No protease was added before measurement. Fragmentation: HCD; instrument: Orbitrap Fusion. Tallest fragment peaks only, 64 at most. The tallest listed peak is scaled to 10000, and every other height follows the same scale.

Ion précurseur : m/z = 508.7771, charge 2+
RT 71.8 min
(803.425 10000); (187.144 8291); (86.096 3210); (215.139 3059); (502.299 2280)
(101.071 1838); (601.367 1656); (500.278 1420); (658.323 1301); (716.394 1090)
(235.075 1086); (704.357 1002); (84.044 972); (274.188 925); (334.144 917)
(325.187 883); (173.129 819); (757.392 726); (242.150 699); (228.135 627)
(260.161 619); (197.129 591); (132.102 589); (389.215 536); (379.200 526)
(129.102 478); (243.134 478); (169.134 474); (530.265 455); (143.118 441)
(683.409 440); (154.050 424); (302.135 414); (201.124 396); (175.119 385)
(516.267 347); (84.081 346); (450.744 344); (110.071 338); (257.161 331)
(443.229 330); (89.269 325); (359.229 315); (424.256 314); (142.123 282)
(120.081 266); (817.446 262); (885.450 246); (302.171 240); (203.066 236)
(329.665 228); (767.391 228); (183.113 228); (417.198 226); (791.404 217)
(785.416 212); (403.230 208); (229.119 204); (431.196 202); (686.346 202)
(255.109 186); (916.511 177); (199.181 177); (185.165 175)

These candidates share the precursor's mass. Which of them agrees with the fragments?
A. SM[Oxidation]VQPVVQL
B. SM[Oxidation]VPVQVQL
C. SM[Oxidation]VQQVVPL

Answer B: SM[Oxidation]VPVQVQL. Matched b and y fragment ions: 9 for A, 11 for B and 5 for C.

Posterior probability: 99%
Fragment annotation: 86.096 = imm. L/I; 101.071 = imm. Q; 658.323 = b6; 235.075 = b2; 84.044 = imm. Q-NH3; 334.144 = b3; 757.392 = b7; 242.150 = y2-H2O; 260.161 = y2; 132.102 = y1; 243.134 = y2-NH3; 530.265 = b5; 683.409 = y6; 359.229 = y3; 885.450 = b8; 431.196 = b4
Further peaks fit a co-eluting peptide: TLSDVLDRV [z=2] - 215.139 = b2; 274.188 = y2; 302.171 = b3; 389.215 = y3; 417.198 = b4; 502.299 = y4; 516.267 = b5; 601.367 = y5; 716.394 = y6; 803.425 = y7; 916.511 = y8